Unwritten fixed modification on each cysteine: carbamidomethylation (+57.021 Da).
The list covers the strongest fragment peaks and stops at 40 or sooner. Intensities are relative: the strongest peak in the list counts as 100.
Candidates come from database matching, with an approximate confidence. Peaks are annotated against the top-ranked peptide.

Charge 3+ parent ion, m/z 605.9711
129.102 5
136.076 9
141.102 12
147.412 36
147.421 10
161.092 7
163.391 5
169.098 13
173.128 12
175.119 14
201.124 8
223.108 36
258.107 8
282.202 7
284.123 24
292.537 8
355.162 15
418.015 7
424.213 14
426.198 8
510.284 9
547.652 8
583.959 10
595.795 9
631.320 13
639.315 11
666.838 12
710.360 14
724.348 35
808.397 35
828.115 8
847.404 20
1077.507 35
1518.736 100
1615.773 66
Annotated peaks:
ion	m/z
y1 +R	175.119
y4 +HTP	510.284
y5 +E	639.315
y6 +A	710.360
y7++ +H	424.213
y9 +TE	1077.507
y10++ +L	595.795
y11++ +A	631.320
y12++ +A	666.838
y13++ +D	724.348
y14 +A	1518.736
y15 +P	1615.773
y15++	808.397
b2 +LS	201.124
a2	173.128
internal-PA-CO	141.102
internal-PA	169.098
internal-ADA	258.107
internal-PAD	284.123
internal-PADA	355.162
internal-PADAA	426.198
Interpretation: LSPADAALTEHAEHTPR, almost certain, 99%
Modified residues: none; Formula: C77H122N24O27; Bonds covered: 12 of 16; Species: Trichoplusia ni; Measured neutral mass: 1814.891 Da; Stretches of unproven order: L1-S2, T9-E10, H14-P16

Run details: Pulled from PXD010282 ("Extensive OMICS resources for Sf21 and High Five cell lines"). Organisms in this study: Spodoptera frugiperda and Trichoplusia ni. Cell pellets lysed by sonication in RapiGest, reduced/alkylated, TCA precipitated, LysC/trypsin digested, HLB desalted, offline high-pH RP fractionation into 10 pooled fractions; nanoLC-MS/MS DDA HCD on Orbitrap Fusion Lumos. Sample conditions: strain: High Five; material: cells; extract: tryptic peptides, high pH reversed-phase prefractionated; method: MaxQuant Andromeda peak list, HCD FTMS. Peptides were produced with trypsin as the protease. Fragment m/z values are singly charged equivalents where a charge could be assigned, and as recorded otherwise.